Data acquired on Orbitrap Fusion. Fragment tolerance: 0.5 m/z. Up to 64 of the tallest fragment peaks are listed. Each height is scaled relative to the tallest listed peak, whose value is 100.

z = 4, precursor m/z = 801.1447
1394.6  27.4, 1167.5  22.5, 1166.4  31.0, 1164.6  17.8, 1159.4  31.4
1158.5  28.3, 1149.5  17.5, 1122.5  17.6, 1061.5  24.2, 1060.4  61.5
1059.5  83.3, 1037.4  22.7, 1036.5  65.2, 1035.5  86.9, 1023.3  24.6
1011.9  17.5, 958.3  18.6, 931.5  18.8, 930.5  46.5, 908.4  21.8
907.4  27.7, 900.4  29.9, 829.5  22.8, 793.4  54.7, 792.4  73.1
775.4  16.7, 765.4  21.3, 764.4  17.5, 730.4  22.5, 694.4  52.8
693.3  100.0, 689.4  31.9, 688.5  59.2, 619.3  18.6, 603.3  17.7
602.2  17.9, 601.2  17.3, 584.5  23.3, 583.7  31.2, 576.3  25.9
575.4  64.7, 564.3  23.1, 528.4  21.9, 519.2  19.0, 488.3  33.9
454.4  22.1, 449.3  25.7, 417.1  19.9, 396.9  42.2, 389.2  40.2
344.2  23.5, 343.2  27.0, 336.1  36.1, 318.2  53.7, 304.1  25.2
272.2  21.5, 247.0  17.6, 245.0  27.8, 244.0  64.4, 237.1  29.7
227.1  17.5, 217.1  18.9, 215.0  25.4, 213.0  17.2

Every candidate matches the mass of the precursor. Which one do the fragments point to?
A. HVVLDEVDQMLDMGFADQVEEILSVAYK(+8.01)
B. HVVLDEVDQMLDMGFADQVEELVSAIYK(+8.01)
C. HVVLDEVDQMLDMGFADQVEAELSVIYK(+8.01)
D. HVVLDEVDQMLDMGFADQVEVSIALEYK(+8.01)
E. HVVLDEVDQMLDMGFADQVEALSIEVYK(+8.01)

HVVLDEVDQMLDMGFADQVEEILSVAYK(+8.01), option A. Matched b and y fragment ions: 24 for A, 20 for B, 20 for C, 19 for D and 20 for E.

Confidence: almost certain
Explained peaks:
318.2  y2
389.2  y3
488.3  y4
575.4  y5
688.5  y6
930.5  y8
1059.5  y9
1158.5  y10
237.1  b2
336.1  b3
449.3  b4
564.3  b5
693.3  b6
792.4  b7
396.9  b7^2+
907.4  b8
454.4  b8^2+
1035.5  b9
1166.4  b10
583.7  b10^2+
1394.6  b12
958.3  b17^2+
1149.5  b10-NH3
764.4  a7
576.3  y5 isotope
689.4  y6 isotope
694.4  b6 isotope
931.5  y8 isotope
1036.5  b9 isotope
1060.4  y9 isotope
1167.5  b10 isotope